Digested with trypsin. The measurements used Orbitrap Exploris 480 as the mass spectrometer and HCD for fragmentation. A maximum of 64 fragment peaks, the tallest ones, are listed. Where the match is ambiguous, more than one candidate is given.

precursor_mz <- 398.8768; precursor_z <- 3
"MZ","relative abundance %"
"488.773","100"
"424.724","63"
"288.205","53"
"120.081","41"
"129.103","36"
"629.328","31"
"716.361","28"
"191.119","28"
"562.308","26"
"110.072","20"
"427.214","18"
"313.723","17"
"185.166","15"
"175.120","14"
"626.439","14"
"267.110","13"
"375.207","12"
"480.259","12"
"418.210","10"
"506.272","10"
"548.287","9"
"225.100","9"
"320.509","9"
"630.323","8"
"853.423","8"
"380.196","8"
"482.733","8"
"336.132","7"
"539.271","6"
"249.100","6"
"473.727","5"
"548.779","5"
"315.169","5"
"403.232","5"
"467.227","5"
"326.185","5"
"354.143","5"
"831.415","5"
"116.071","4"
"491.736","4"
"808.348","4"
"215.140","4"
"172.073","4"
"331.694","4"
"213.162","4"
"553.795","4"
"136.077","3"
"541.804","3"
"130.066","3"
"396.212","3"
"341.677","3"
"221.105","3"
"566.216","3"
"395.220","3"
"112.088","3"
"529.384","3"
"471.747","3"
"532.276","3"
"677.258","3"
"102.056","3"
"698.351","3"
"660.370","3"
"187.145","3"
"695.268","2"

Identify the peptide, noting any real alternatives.
VLEHSPEDIR (confidence 0.99)

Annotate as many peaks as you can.
ion	m/z
y1	175.12
y2	288.21
y3	403.23
y4	532.28
y5	629.33
y5^2	315.17
y6	716.36
y7	853.42
y7^2	427.21
y8^2	491.74
b2	213.16
y6-H2O	698.35
y7-H2O^2	418.21
y8-H2O^2	482.73
y9-H2O^2	539.27
b5-H2O	548.29
a2	185.17
internal-EHS-H2O	336.13
internal-EHS	354.14
internal-LEH	380.20
internal-LEHS	467.23
immonium E	102.06
immonium H	110.07
immonium R-NH3	112.09

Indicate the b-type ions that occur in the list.
b2.